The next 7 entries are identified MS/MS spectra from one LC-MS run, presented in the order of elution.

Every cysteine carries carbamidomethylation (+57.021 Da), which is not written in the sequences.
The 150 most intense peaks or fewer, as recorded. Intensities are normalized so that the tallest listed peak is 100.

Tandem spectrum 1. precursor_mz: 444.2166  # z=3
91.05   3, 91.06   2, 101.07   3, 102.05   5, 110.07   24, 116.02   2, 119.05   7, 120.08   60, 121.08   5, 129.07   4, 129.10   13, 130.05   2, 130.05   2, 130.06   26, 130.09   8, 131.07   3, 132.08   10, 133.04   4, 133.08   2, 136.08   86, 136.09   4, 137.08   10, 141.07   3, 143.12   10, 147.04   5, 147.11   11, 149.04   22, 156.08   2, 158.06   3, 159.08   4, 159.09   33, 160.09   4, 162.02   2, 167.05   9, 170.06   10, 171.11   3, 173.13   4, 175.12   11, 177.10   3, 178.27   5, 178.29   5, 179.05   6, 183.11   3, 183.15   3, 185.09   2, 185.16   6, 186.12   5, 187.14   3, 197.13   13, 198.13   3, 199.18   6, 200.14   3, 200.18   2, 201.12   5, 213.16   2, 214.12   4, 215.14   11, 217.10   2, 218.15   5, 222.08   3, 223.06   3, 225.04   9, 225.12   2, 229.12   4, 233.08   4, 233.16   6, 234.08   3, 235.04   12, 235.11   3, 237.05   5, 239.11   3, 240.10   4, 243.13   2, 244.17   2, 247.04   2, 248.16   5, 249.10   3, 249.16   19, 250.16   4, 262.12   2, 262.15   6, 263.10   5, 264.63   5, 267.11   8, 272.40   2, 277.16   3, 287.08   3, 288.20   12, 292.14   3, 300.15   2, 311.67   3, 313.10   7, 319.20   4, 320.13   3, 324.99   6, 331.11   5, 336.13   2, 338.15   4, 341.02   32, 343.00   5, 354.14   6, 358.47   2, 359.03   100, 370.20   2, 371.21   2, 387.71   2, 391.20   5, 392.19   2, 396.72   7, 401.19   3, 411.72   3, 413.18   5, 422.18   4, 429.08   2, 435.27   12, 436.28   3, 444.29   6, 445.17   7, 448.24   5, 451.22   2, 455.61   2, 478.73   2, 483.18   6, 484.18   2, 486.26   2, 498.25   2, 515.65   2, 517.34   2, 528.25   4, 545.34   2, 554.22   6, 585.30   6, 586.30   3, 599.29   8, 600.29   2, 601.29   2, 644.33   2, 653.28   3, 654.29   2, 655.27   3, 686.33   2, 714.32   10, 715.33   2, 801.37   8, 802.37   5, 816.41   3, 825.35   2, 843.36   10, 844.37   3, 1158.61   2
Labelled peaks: 175.12 -> y(1) +R | 262.15 -> y(2) +S | 391.20 -> y(3) +E | 528.25 -> y(4) +H | 264.63 -> y(4)++ | 599.29 -> y(5) +A | 300.15 -> y(5)++ | 714.32 -> y(6) +D | 843.36 -> y(7) +E | 422.18 -> y(7)++ | 478.73 -> y(8)++ +I | 262.12 -> b(3) +GGF | 825.35 -> y(7)-H2O | 413.18 -> y(7)-H2O++ | 102.05 -> imm(E) | 110.07 -> imm(H) | 120.08 -> imm(F) | 121.08 -> imm(F) isotope | 600.29 -> y(5) isotope | 844.37 -> y(7) isotope
Call: GGFLIEDAHESR (confidence 99%)
Molecular formula: C57H87N17O20 | Monoisotopic mass: 1329.6313 Da | Taxon: Homo sapiens | Order taken from the database: G1-F3

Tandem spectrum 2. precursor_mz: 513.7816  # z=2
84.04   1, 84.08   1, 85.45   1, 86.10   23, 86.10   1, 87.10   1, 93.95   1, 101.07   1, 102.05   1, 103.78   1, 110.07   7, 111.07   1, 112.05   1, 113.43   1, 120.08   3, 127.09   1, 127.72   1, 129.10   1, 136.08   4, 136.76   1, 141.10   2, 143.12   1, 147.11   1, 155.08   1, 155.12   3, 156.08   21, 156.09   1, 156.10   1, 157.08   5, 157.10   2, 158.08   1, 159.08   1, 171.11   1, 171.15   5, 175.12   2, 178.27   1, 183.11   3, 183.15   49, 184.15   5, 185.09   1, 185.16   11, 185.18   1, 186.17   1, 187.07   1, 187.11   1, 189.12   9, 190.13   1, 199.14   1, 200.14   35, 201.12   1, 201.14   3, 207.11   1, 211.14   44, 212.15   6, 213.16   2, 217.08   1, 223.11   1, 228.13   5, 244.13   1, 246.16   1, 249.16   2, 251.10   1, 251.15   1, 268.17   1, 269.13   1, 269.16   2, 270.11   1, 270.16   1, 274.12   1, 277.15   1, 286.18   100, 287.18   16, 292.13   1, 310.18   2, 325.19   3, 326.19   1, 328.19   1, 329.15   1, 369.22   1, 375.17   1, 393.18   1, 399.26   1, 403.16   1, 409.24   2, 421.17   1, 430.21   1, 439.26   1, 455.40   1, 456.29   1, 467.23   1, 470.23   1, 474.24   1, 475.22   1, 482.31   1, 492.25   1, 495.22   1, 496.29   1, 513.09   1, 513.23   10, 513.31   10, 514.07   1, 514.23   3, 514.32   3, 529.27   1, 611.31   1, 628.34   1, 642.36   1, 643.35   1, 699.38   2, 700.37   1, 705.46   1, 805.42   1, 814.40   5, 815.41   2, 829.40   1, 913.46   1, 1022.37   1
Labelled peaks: 175.12 -> y(1) +R | 246.16 -> y(2) +A | 456.29 -> y(4) +PL | 628.34 -> y(6) +DG | 699.38 -> y(7) +A | 814.40 -> y(8) +D | 213.16 -> b(2) +LV | 328.19 -> b(3) +D | 439.26 -> y(4)-NH3 | 496.29 -> y(5)-NH3 | 611.31 -> y(6)-NH3 | 310.18 -> b(3)-H2O | 185.16 -> a(2) | 86.10 -> imm(L/I) | 87.10 -> imm(L/I) isotope | 186.17 -> a(2) isotope | 700.37 -> y(7) isotope | 815.41 -> y(8) isotope
Call: LVDADGPLAR (confidence 90%)
Molecular formula: C44H75N13O15 | Monoisotopic mass: 1025.5506 Da | Taxon: Homo sapiens | Order taken from the database: L1-V2, D5-G6, P7-L8

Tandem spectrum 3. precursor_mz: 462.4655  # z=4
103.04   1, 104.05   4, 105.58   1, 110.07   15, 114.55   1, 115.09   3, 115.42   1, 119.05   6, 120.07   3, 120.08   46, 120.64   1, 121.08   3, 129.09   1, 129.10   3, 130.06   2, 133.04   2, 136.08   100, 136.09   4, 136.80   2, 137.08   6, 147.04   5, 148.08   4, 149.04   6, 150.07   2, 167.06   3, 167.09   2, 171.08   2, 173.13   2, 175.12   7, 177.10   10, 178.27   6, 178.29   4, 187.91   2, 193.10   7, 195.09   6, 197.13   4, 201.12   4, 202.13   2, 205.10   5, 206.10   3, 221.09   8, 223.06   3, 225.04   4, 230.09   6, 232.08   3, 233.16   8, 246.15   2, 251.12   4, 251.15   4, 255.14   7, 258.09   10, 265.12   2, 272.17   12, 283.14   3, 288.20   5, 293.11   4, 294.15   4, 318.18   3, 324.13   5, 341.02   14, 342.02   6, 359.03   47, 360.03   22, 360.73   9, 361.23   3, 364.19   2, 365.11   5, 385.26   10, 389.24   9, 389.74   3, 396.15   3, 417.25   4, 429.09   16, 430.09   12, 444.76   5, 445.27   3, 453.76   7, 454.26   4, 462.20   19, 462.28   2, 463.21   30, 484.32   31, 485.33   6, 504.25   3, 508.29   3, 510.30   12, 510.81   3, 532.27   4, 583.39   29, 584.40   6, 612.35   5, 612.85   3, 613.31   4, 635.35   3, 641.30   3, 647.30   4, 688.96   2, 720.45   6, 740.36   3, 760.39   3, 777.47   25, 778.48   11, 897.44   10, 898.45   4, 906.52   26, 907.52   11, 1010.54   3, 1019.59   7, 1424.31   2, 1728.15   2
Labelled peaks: 175.12 -> y(1) +R | 288.20 -> y(2) +I | 417.25 -> y(3) +E | 532.27 -> y(4) +D | 647.30 -> y(5) +D | 760.39 -> y(6) +L | 897.44 -> y(7) +H | 1010.54 -> y(8) +L | 251.12 -> a(2) | 396.15 -> EEH internal | 104.05 -> imm(M) | 110.07 -> imm(H) | 120.08 -> imm(F) | 136.08 -> imm(Y) | 121.08 -> imm(F) isotope | 137.08 -> imm(Y) isotope | 898.45 -> y(7) isotope
Call: MFYEEHLHLDDEIR (confidence 99%)
Molecular formula: C82H119N21O26S | Monoisotopic mass: 1845.8356 Da | Taxon: Homo sapiens | Order taken from the database: M1-H6
Likely also present: YGFIEGHVVIPR/3 at m/z 462.92, with 221.09 -> b(2) | 272.17 -> y(2) | 385.26 -> y(3) | 484.32 -> y(4) | 583.39 -> y(5) | 720.45 -> y(6) | 777.47 -> y(7) | 906.52 -> y(8)

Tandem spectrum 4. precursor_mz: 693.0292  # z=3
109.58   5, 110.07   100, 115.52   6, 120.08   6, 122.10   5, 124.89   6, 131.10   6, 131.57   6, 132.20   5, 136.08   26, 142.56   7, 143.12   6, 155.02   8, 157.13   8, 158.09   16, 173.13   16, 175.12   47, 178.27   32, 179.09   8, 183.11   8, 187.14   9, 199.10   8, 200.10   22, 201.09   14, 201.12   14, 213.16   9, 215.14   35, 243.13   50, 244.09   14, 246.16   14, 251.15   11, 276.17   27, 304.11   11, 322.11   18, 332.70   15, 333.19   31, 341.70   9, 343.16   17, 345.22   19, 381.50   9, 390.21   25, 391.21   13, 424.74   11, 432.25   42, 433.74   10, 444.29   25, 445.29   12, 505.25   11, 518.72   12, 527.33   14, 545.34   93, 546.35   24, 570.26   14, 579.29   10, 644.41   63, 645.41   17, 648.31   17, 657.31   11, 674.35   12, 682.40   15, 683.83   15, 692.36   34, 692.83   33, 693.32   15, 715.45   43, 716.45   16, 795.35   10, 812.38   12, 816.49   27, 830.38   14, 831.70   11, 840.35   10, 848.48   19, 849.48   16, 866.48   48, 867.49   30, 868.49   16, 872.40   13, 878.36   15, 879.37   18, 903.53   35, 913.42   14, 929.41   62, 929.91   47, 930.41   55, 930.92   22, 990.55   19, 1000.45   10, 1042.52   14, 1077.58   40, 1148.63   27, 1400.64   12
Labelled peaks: 175.12 -> y(1) +R | 246.16 -> y(2) +A | 333.19 -> y(3) +S | 432.25 -> y(4) +V | 545.34 -> y(5) +I | 644.41 -> y(6) +V | 715.45 -> y(7) +A | 816.49 -> y(8) +T | 903.53 -> y(9) +S | 990.55 -> y(10) +S | 1077.58 -> y(11) +S | 1148.63 -> y(12) +A | 243.13 -> b(2) +IE | 830.38 -> b(8) | 158.09 -> y(1)-NH3 | 527.33 -> y(5)-H2O | 812.38 -> b(8)-H2O | 215.14 -> a(2) | 343.16 -> EVN internal | 546.35 -> y(5) isotope | 645.41 -> y(6) isotope | 716.45 -> y(7) isotope
Call: IEVNESGTVASSSTAVIVSAR (confidence 99%)
Molecular formula: C86H149N25O34 | Monoisotopic mass: 2076.0699 Da | Taxon: Homo sapiens | Order taken from the database: I1-E2, V3-T8

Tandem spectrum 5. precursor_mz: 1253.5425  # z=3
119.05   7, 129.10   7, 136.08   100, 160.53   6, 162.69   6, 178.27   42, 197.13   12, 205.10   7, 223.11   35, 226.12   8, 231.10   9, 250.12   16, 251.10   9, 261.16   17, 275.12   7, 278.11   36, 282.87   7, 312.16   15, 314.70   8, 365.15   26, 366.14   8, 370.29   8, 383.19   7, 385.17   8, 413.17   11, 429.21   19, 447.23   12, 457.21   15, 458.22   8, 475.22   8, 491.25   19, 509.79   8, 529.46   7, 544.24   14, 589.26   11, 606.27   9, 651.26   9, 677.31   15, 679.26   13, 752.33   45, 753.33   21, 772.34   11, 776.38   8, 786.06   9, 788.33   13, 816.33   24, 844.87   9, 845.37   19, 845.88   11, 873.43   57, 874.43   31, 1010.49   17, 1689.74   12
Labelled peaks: 261.16 -> y(2) +NK | 491.25 -> y(4) +TE | 606.27 -> y(5) +D | 677.31 -> y(6) +A | 776.38 -> y(7) +V | 873.43 -> y(8) +P | 1010.49 -> y(9) +H | 844.87 -> y(15)++ | 312.16 -> b(3) +[Gln->pyro-Glu]-QIS | 475.22 -> b(4) +Y | 589.26 -> b(5) +N | 752.33 -> b(6) +Y | 129.10 -> y(1)-H2O | 457.21 -> b(4)-H2O | 197.13 -> a(2) | 447.23 -> a(4) | 223.11 -> SY-CO internal | 231.10 -> TE internal | 250.12 -> YN-CO internal | 251.10 -> SY internal | 275.12 -> HH internal | 278.11 -> YN internal | 365.15 -> SYN internal | 383.19 -> PVAD internal | 385.17 -> TPEG internal | 413.17 -> PEGE internal | 136.08 -> imm(Y) | 753.33 -> b(6) isotope | 874.43 -> y(8) isotope
Call: [Gln->pyro-Glu]-QISYNYSDLDQSNVTEETPEGEEHHPVADTENK (confidence 90%)
Molecular formula: C158H232N42O65 | Monoisotopic mass: 3757.6140 Da | Taxon: Homo sapiens | Order taken from the database: Q1-S3, S7-T18, P19-H24, T30-E31, N32-K33

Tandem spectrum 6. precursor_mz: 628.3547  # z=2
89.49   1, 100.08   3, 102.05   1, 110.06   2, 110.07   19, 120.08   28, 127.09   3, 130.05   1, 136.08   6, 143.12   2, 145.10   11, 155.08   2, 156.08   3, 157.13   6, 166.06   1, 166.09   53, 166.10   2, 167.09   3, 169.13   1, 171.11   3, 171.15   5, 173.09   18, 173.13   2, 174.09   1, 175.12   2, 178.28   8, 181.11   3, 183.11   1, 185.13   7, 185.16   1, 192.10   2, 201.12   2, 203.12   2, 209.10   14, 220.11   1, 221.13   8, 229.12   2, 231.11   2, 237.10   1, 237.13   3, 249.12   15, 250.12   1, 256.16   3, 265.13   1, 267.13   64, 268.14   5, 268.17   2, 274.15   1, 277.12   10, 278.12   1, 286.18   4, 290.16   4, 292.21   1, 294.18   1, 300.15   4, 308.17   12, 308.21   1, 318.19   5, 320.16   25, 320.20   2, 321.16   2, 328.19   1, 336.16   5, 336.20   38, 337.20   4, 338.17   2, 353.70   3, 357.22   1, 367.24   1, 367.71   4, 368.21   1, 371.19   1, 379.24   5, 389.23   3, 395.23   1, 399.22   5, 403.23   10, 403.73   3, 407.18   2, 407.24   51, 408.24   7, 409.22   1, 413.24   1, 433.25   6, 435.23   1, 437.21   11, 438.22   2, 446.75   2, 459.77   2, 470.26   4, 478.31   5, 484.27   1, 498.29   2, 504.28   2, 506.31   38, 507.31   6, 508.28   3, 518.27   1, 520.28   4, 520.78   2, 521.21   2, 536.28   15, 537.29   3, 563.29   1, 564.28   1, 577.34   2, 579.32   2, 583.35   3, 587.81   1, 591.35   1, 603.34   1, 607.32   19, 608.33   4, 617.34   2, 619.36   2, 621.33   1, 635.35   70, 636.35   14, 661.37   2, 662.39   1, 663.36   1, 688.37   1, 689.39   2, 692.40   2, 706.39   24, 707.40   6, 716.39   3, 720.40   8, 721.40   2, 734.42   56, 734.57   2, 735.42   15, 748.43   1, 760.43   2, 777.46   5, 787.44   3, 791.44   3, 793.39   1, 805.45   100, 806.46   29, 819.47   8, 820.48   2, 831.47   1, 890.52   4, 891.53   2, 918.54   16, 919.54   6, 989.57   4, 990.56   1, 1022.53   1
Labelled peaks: 175.12 -> y(1) +R | 409.22 -> y(3) +AY | 508.28 -> y(4) +V | 185.13 -> b(2) +AL | 635.35 -> b(6) | 748.43 -> b(7) +L | 918.54 -> b(9) +VA | 367.24 -> b(4)-H2O | 617.34 -> b(6)-H2O | 157.13 -> a(2) | 619.36 -> p-H2O++ | 136.08 -> imm(Y) | 636.35 -> b(6) isotope | 919.54 -> b(9) isotope
Call: ALLSSYLVAYR (confidence 90%)
Molecular formula: C59H94N14O16 | Monoisotopic mass: 1254.6972 Da | Order taken from the database: A1-L2, L3-Y6

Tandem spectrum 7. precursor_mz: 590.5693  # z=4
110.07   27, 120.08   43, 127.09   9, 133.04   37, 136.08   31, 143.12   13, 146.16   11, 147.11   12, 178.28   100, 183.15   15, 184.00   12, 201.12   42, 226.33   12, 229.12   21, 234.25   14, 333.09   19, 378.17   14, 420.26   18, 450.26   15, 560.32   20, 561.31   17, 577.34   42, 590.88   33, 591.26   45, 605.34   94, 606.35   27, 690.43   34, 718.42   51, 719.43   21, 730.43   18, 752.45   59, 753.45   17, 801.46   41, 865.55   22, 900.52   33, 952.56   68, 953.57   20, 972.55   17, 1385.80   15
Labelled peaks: 147.11 -> y(1) +K | 560.32 -> y(4) +LYH | 730.43 -> y(6) +AV | 801.46 -> y(7) +A | 900.52 -> y(8) +V | 605.34 -> b(5) | 718.42 -> b(6) +L | 577.34 -> a(5) | 333.09 -> CGD internal | 110.07 -> imm(H) | 120.08 -> imm(F) | 133.04 -> imm(C(cam)) | 136.08 -> imm(Y) | 606.35 -> b(5) isotope | 719.43 -> b(6) isotope
Call: RSITFLCGDAGPLAVAAVLYHK (confidence 90%)
Molecular formula: C107H171N29O29S | Monoisotopic mass: 2358.2518 Da | Taxon: Homo sapiens | Order taken from the database: R1-F5, C7-A14, A17-V18, L19-H21

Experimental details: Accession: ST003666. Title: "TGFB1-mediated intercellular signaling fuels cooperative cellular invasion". Sample source (organism): Homo sapiens. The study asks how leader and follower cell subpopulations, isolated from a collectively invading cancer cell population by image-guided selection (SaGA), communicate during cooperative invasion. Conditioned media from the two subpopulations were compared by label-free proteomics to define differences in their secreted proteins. Sample details: material: conditioned medium; strain: leader subpopulation. Peptides were generated by digestion with trypsin. Instrument used: Thermo Orbitrap Fusion Lumos Tribrid. Fragmentation used: HCD.